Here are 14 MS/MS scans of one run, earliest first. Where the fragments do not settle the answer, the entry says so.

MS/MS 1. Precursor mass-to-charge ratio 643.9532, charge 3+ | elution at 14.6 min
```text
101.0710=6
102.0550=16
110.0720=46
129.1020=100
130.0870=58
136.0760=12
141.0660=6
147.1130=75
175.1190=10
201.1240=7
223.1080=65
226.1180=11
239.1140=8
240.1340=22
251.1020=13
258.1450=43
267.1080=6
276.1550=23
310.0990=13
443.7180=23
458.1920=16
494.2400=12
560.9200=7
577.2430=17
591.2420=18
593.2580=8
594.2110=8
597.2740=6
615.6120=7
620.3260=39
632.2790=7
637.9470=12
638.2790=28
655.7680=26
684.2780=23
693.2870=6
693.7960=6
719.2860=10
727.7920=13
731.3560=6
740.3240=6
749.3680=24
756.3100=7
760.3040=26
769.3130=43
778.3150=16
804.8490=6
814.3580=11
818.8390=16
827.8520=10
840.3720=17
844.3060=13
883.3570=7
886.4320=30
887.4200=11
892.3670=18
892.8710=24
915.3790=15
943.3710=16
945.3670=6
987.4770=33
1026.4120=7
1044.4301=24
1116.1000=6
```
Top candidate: RSYSC(+57.02)QVM(+31.99)HEGSTVEK
Reliability: high, 85%
Formula: C77H124N24O30S2
Observed mass: 1928.838 Da
Fragment ions: Imm-Q at 101.0710, Imm-E at 102.0550, Imm-H at 110.0720, y1-H2O at 129.1020, y1-NH3 at 130.0870, Imm-Y at 136.0760, y1 at 147.1130, internal TV at 201.1240, internal SY-CO at 223.1080, internal HE-CO at 239.1140, internal SY at 251.1020, y2-H2O at 258.1450, internal HE at 267.1080, y2 at 276.1550, y8++ at 443.7180, b4 at 494.2400, b9++ at 591.2420, y6 at 620.3260, p-H2O+++ at 637.9470, p-NH3+++ at 638.2790, b10++ at 655.7680, b11++ at 684.2780, b12-NH3++ at 719.2860, b12++ at 727.7920, y7-H2O at 731.3560, y7 at 749.3680, b13-H2O++ at 769.3130, b13++ at 778.3150, b14-H2O++ at 818.8390, b14++ at 827.8520, b15-H2O++ at 883.3570, y8 at 886.4320, b15++ at 892.3670, b15++ isotope at 892.8710, b8-H2O at 1026.4120, b8 at 1044.4301

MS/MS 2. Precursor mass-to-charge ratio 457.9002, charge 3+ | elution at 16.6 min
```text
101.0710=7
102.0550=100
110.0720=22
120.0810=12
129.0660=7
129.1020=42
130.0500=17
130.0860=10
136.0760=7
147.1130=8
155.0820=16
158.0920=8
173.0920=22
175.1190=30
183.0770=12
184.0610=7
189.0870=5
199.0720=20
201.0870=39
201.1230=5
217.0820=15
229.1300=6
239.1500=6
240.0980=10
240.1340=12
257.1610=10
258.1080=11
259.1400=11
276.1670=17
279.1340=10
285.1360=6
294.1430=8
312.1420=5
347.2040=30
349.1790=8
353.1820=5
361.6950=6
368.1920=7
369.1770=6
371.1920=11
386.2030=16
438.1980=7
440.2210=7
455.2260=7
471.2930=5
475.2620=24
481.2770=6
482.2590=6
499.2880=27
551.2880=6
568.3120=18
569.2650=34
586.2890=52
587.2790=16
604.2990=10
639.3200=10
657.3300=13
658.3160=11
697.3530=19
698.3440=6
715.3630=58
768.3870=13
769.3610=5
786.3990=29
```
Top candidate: KQELSEAE(-18.01)QATR
Reliability: high, 90%
Formula: C56H94N18O22
Observed mass: 1370.679 Da
Fragment ions: Imm-Q at 101.0710, Imm-E at 102.0550, b2-H2O++ at 120.0810, internal AE(-18.01)-CO at 155.0820, y1-NH3 at 158.0920, internal AT at 173.0920, y1 at 175.1190, internal AE(-18.01) at 183.0770, internal SE-CO at 189.0870, internal SE-H2O at 199.0720, internal EA at 201.0870, internal LS at 201.1230, internal SE at 217.0820, y4-H2O++ at 229.1300, b2-H2O at 239.1500, internal E(-18.01)Q at 240.0980, b2-NH3 at 240.1340, b2 at 257.1610, internal QE at 258.1080, y2-NH3 at 259.1400, y2 at 276.1670, y5-NH3++ at 285.1360, y3 at 347.2040, b6-H2O++ at 349.1790, internal QEL-H2O at 353.1820, b3-H2O at 368.1920, b3-NH3 at 369.1770, internal QEL at 371.1920, b3 at 386.2030, a4 at 471.2930, y4 at 475.2620, b4-H2O at 481.2770, b4-NH3 at 482.2590, b4 at 499.2880, b5-H2O at 568.3120, y5-NH3 at 569.2650, y5 at 586.2890, y6-H2O at 639.3200, y6 at 657.3300, b6-H2O at 697.3530, b6 at 715.3630, b7-H2O at 768.3870, b7 at 786.3990

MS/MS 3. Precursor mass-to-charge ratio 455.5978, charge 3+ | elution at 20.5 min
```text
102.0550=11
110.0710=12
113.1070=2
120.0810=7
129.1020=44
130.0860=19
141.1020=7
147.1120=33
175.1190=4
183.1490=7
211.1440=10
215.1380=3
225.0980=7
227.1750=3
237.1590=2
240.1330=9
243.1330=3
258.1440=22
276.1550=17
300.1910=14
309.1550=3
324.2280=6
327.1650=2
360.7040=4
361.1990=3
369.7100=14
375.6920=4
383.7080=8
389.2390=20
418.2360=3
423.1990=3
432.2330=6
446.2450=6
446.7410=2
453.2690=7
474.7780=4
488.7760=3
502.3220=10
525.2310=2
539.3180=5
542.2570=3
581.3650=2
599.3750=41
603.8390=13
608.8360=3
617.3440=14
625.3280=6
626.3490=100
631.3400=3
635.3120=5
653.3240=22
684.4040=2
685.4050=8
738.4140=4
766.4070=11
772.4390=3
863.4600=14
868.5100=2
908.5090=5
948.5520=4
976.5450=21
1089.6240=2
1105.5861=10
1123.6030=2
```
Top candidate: IGSSGFSLVKEIK
Reliability: low, 40%
Close rivals: IPSKTSAKYLEK [very low, 25%]
Observed mass: 1363.772 Da
Fragment ions (first sequence): Imm-E at 102.0550, Imm-F at 120.0810, y1-H2O at 129.1020, y1-NH3 at 130.0860, y1 at 147.1120, internal EI-CO at 215.1380, b3-H2O at 240.1330, internal EI at 243.1330, b3 at 258.1440, y5-NH3++ at 300.1910, b4-H2O at 327.1650, y3 at 389.2390, b10++ at 488.7760, y5-NH3 at 599.3750, y12-H2O++ at 617.3440, y12++ at 626.3490, a10 at 948.5520, b10 at 976.5450, y10-H2O at 1089.6240, b11 at 1105.5861

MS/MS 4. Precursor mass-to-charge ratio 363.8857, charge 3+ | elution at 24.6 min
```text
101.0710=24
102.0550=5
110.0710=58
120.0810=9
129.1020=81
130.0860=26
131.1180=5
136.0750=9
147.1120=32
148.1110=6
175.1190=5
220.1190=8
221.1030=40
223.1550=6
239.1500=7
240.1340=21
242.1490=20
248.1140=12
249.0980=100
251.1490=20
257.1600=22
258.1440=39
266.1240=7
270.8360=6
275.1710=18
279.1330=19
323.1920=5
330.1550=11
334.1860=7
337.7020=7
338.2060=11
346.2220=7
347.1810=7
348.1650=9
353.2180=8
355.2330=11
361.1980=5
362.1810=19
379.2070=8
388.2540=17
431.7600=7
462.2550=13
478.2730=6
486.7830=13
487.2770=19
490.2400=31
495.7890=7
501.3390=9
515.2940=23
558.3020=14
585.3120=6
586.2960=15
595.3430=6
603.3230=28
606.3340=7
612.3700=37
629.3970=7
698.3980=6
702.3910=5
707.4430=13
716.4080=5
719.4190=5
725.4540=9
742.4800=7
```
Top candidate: no confident match
Observed mass: 1088.635 Da

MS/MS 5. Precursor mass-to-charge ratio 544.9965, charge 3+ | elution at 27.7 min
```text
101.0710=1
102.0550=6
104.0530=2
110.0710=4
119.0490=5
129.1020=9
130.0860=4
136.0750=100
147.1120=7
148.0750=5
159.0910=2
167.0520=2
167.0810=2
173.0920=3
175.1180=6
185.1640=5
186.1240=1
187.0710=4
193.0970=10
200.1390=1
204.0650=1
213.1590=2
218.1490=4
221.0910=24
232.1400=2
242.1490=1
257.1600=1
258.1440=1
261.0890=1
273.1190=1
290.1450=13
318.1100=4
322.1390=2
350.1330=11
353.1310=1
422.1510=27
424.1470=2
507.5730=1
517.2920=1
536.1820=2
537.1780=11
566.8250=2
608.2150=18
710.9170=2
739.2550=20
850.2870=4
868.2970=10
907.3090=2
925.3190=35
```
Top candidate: VIEK(+57.02)VQHIQLLQK
Reliability: very low, 20%
Close rivals: VIEKVQH(+57.02)IQLLQK [very low, 15%]
Observed mass: 1631.968 Da
Fragment ions (first sequence): Imm-Q at 101.0710, Imm-E at 102.0550, Imm-H at 110.0710, y1-H2O at 129.1020, y1-NH3 at 130.0860, y1 at 147.1120, a2 at 185.1640, b2 at 213.1590, y2-H2O at 257.1600, y2-NH3 at 258.1440, b9++ at 566.8250, y11++ at 710.9170

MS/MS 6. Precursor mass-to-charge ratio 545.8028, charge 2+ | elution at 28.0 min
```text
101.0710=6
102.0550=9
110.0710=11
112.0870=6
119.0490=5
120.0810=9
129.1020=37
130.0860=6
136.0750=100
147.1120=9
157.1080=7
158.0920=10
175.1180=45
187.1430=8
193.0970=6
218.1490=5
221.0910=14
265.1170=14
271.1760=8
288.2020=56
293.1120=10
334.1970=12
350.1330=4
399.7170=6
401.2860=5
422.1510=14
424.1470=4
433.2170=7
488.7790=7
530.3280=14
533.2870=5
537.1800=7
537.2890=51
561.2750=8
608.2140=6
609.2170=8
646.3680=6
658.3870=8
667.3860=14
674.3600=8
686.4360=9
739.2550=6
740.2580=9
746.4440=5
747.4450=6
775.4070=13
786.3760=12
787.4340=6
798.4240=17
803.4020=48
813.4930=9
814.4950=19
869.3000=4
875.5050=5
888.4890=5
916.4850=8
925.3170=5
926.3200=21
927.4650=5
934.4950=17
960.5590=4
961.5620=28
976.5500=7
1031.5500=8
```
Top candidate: RFEQLELR
Reliability: very high, 99%
Formula: C48H79N15O14
Observed mass: 1089.591 Da
Fragment ions: Imm-Q at 101.0710, Imm-E at 102.0550, Imm-R-NH3 at 112.0870, Imm-F at 120.0810, y1-H2O at 157.1080, y1-NH3 at 158.0920, y1 at 175.1180, y2-NH3 at 271.1760, y2 at 288.2020, b3 at 433.2170, y4 at 530.3280, p-NH3++ at 537.2890, b4 at 561.2750, a5 at 646.3680, y5 at 658.3870, b5 at 674.3600, a6 at 775.4070, b6-NH3 at 786.3760, y6 at 787.4340, b6 at 803.4020, a7 at 888.4890, b7 at 916.4850, y7 at 934.4950

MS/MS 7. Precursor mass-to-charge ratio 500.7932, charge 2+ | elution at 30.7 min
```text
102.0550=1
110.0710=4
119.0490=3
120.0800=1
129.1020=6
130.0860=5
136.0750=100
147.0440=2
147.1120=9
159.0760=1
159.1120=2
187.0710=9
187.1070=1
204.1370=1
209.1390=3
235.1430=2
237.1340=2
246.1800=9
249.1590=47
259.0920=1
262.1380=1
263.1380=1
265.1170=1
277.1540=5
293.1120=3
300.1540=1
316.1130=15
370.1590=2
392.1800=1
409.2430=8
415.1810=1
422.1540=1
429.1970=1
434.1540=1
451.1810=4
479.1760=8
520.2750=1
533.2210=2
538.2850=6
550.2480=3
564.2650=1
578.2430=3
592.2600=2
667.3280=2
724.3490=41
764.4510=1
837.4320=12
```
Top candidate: HVLIYLDK
Reliability: low, 45%
Observed mass: 999.572 Da
Fragment ions: Imm-H at 110.0710, y1-H2O at 129.1020, y1-NH3 at 130.0860, Imm-Y at 136.0750, y1 at 147.1120, a2 at 209.1390, b2 at 237.1340, y2 at 262.1380, internal YLD at 392.1800, y4-H2O at 520.2750, y4 at 538.2850, y6 at 764.4510

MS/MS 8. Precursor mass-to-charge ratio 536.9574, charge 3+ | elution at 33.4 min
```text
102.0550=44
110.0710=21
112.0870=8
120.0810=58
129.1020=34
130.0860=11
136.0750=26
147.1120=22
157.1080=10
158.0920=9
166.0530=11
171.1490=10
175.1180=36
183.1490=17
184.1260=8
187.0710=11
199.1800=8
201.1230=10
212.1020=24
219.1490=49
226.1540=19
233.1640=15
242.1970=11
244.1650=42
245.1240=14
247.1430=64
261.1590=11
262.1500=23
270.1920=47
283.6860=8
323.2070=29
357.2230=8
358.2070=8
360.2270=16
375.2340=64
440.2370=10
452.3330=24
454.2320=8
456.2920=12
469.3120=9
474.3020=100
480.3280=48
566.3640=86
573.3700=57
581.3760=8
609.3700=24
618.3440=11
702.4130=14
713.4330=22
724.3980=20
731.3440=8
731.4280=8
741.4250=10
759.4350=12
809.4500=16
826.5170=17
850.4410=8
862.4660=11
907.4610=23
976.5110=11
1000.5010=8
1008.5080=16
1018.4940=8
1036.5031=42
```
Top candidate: RIPIEDGS(-18.01)GEVVLSR
Reliability: high, 85%
Formula: C69H117N21O23
Observed mass: 1607.850 Da
Fragment ions: Imm-E at 102.0550, Imm-R-NH3 at 112.0870, y1-H2O at 157.1080, y1-NH3 at 158.0920, y1 at 175.1180, b3++ at 184.1260, internal GE at 187.0710, internal LS at 201.1230, a2 at 242.1970, y2-NH3 at 245.1240, y2 at 262.1500, b2 at 270.1920, y3-H2O at 357.2230, y3-NH3 at 358.2070, y3 at 375.2340, a4 at 452.3330, b9++ at 454.2320, y4-H2O at 456.2920, y4 at 474.3020, b4 at 480.3280, y5 at 573.3700, a5 at 581.3760, b5 at 609.3700, y6 at 702.4130, b6 at 724.3980, y7-H2O at 741.4250, y7 at 759.4350, b8 at 850.4410, b9 at 907.4610, y10 at 1000.5010, a10 at 1008.5080, b10-H2O at 1018.4940, b10 at 1036.5031

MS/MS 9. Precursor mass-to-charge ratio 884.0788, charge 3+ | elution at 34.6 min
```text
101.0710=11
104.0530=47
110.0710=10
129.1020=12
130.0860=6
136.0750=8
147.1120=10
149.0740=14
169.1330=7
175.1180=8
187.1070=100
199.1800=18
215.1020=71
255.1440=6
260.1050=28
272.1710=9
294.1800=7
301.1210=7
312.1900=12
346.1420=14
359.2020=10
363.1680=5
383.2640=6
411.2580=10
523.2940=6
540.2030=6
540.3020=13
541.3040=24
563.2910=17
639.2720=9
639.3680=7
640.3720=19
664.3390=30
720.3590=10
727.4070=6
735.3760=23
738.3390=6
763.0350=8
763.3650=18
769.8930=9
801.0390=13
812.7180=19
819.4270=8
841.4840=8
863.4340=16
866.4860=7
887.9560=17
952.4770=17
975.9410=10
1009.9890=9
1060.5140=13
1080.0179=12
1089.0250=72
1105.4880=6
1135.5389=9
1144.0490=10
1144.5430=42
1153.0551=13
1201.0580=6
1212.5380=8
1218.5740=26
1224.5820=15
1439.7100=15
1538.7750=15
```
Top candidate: DVMQGTDEHVVC(+57.02)KVQHPN(+0.98)GNKEK
Reliability: moderate, 65%
Close rivals: DVMQGTDEHVVC(+57.02)KVQHPNGN(+0.98)KEK [very low, 15%]; DVMQGTDEHVVC(+57.02)KVQ(+0.98)HPNGNKEK [very low, 15%]
Observed mass: 2649.215 Da
Fragment ions (first sequence): Imm-Q at 101.0710, Imm-M at 104.0530, Imm-H at 110.0710, y1-H2O at 129.1020, y1-NH3 at 130.0860, y1 at 147.1120, a2 at 187.1070, b2 at 215.1020, internal MQ at 260.1050, b3 at 346.1420, y12++ at 720.3590, y13++ at 769.8930, y21+++ at 812.7180, y14++ at 819.4270, y15++ at 887.9560, y16++ at 952.4770, y17++ at 1009.9890, y18++ at 1060.5140, y19-H2O++ at 1080.0179, y19++ at 1089.0250, y20-H2O++ at 1144.0490, y20-NH3++ at 1144.5430, y20++ at 1153.0551, y21++ at 1218.5740, y12 at 1439.7100, y13 at 1538.7750

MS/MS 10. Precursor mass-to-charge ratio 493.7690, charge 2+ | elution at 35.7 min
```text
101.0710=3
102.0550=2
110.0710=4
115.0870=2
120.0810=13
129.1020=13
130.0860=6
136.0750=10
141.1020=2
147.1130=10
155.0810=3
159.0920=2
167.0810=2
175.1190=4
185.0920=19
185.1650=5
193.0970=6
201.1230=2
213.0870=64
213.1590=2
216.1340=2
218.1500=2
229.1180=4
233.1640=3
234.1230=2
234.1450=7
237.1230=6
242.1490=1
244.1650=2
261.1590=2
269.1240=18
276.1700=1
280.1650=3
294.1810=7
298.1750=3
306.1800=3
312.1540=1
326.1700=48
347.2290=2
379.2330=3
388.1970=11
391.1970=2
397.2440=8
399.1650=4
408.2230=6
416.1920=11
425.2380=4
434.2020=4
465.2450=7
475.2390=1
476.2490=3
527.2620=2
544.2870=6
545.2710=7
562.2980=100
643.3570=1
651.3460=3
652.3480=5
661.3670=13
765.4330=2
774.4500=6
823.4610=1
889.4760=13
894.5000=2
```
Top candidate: PDLVPGNFK
Reliability: very high, 99%
Formula: C46H71N11O13
Observed mass: 985.523 Da
Fragment ions: Imm-F at 120.0810, y1-H2O at 129.1020, y1-NH3 at 130.0860, y1 at 147.1130, internal PG at 155.0810, a2 at 185.0920, internal LV-CO at 185.1650, internal DL-CO at 201.1230, b2 at 213.0870, internal LV at 213.1590, internal DL at 229.1180, internal PGN at 269.1240, y2-H2O at 276.1700, y2 at 294.1810, a3 at 298.1750, b3 at 326.1700, y3-NH3 at 391.1970, a4 at 397.2440, y3 at 408.2230, internal PGNF at 416.1920, b4 at 425.2380, y4 at 465.2450, y5-NH3 at 545.2710, y5 at 562.2980, y6 at 661.3670, y7 at 774.4500, y8 at 889.4760

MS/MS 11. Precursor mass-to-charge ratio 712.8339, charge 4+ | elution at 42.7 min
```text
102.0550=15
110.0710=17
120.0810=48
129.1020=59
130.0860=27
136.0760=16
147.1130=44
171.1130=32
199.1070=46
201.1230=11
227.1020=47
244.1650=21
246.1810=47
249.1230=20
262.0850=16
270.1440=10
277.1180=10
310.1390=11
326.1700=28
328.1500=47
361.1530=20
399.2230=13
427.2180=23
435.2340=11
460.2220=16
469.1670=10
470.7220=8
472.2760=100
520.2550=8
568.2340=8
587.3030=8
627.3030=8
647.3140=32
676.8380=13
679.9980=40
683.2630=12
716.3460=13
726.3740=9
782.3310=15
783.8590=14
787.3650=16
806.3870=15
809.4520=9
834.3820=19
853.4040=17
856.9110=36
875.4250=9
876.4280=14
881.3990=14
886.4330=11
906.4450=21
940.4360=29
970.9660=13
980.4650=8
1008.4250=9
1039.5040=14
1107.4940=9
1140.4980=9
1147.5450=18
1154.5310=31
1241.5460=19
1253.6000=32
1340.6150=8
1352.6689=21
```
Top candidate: TPEVTC(+57.02)VVVDVSHEDPEVQFNWYV
Reliability: high, 90%
Formula: C128H186N30O42S
Observed mass: 2847.306 Da
Fragment ions: Imm-E at 102.0550, Imm-H at 110.0710, Imm-F at 120.0810, Imm-Y at 136.0760, a2 at 171.1130, b2 at 199.1070, b3-H2O at 310.1390, internal PEV at 326.1700, b3 at 328.1500, internal VTC(+57.02) at 361.1530, a4 at 399.2230, b4 at 427.2180, internal VTC(+57.02)V at 460.2220, internal SHED at 469.1670, b7 at 787.3650, b15++ at 834.3820, b8 at 886.4330

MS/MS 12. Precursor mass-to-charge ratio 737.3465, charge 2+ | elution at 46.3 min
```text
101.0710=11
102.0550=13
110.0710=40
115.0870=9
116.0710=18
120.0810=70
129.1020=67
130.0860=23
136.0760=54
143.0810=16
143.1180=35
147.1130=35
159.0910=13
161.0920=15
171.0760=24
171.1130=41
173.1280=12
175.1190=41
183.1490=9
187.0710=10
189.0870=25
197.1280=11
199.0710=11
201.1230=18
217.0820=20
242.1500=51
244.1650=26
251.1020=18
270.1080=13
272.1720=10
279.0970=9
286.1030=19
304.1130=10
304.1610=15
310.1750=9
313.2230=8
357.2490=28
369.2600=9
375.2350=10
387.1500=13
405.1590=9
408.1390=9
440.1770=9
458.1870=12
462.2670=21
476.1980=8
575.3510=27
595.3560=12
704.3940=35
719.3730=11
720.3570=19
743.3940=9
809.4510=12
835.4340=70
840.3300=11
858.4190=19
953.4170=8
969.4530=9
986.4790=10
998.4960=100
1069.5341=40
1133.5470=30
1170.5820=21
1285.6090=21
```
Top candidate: STS(+27.99)TAYMELSSLR
Reliability: moderate, 80%
Observed mass: 1472.678 Da
Fragment ions: Imm-E at 102.0550, Imm-Y at 136.0760, a2 at 161.0920, b2-H2O at 171.0760, internal LS-CO at 173.1280, y1 at 175.1190, b2 at 189.0870, internal TS(+27.99)-H2O at 199.0710, internal LS at 201.1230, internal TS(+27.99) at 217.0820, b3-H2O at 286.1030, b3 at 304.1130, y3 at 375.2350, b4-H2O at 387.1500, b4 at 405.1590, b5-H2O at 458.1870, y4 at 462.2670, b5 at 476.1980, y5 at 575.3510, y6 at 704.3940, y7 at 835.4340, y8 at 998.4960, y9 at 1069.5341, y10 at 1170.5820, y11 at 1285.6090

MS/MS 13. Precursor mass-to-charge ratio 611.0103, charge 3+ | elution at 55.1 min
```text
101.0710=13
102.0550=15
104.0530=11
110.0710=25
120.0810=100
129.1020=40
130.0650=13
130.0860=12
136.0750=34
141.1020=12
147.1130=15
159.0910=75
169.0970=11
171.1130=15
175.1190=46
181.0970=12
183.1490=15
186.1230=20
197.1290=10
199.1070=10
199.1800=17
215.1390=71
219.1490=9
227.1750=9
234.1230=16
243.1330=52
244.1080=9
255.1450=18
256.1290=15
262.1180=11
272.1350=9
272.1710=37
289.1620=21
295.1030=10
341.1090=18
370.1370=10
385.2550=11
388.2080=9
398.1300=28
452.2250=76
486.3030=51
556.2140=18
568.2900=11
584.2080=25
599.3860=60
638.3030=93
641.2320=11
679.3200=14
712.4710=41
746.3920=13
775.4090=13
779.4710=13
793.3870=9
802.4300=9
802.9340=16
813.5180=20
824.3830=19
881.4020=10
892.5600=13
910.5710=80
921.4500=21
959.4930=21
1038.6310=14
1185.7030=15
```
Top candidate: LEMSK(+57.02)FQPTLLTLPR
Reliability: moderate, 70%
Observed mass: 1830.009 Da
Fragment ions: Imm-Q at 101.0710, Imm-E at 102.0550, Imm-M at 104.0530, Imm-F at 120.0810, internal PT-CO at 171.1130, y1 at 175.1190, internal PT-H2O at 181.0970, internal PT at 199.1070, internal LL-CO at 199.1800, a2 at 215.1390, internal LL at 227.1750, b2 at 243.1330, y2-NH3 at 255.1450, y2 at 272.1710, y3 at 385.2550, b7-H2O++ at 452.2250, y4 at 486.3030, y5 at 599.3860, y6 at 712.4710, b6 at 793.3870, y7 at 813.5180, y8-H2O at 892.5600, y8 at 910.5710, b7 at 921.4500, y9 at 1038.6310, y10 at 1185.7030

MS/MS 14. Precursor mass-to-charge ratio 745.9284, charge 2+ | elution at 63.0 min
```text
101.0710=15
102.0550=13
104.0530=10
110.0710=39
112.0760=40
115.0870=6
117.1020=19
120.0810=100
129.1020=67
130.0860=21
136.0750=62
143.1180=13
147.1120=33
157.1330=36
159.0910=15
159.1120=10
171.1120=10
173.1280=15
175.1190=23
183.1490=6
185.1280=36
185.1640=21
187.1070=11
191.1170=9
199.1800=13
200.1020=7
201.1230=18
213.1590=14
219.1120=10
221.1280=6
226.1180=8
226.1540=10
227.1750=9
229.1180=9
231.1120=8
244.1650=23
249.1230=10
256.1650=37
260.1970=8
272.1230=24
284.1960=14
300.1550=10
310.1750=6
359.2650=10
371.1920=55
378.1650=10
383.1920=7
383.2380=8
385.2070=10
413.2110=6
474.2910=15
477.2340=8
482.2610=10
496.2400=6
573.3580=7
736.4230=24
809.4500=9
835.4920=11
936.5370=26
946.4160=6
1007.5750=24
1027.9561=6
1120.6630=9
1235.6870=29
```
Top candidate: VK(+27.99)DLATVYVDVLK
Reliability: high, 85%
Close rivals: (+27.99)-VKDLATVYVDVLK [very low, 5%]
Formula: C69H115N15O21
Observed mass: 1489.842 Da
Fragment ions (first sequence): y1-H2O at 129.1020, y1-NH3 at 130.0860, Imm-Y at 136.0750, y1 at 147.1120, b2 at 256.1650, y2 at 260.1970, internal DLA at 300.1550, y3 at 359.2650, b3 at 371.1920, internal YVD at 378.1650, internal K(+27.99)DL at 385.2070, y4 at 474.2910, internal VYVD at 477.2340, y5 at 573.3580, y6 at 736.4230, y7 at 835.4920, y8 at 936.5370, y9 at 1007.5750, y10 at 1120.6630, y11 at 1235.6870

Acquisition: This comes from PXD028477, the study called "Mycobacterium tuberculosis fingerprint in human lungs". The study's record names Homo sapiens and Mycobacterium tuberculosis H37Rv. Sample details: material: exhaled breath condensate; extract: total protein, trypsin digest. Digestion of the proteins employed trypsin. Spectra from Q Exactive HF-X.